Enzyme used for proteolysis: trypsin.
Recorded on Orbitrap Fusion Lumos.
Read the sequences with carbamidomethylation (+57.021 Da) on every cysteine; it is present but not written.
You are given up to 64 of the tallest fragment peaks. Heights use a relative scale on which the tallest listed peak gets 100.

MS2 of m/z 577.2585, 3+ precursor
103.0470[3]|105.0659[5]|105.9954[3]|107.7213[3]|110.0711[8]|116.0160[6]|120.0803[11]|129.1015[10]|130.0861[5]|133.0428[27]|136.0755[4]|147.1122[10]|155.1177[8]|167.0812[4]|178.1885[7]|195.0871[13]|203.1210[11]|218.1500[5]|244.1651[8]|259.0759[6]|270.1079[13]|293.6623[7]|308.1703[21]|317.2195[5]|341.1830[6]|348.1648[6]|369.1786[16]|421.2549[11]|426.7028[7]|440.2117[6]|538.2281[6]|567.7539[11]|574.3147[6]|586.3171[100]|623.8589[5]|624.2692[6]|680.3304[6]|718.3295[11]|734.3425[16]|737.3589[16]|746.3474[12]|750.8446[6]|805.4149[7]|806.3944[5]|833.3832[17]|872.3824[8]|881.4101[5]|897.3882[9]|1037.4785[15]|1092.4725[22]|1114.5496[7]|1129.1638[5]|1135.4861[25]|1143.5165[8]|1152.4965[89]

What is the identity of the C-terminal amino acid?
K, that is, lysine.

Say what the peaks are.
147.11 is y1 | 218.15 is y2 | 317.22 is y3 | 586.32 is y6 | 293.66 is y6^2 | 746.35 is y7 | 833.38 is y8 | 195.09 is b2 | 308.17 is b3 | 421.25 is b4 | 680.33 is b7 | 737.36 is b8 | 369.18 is b8^2 | 897.39 is b9 | 129.10 is y1-18 | 130.09 is y1-17 | 270.11 is internal PGD | 440.21 is internal PGDVA | 110.07 is immonium H | 133.04 is immonium C(cam)

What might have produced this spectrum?
GHIISDGGCSCPGDVAK (99%)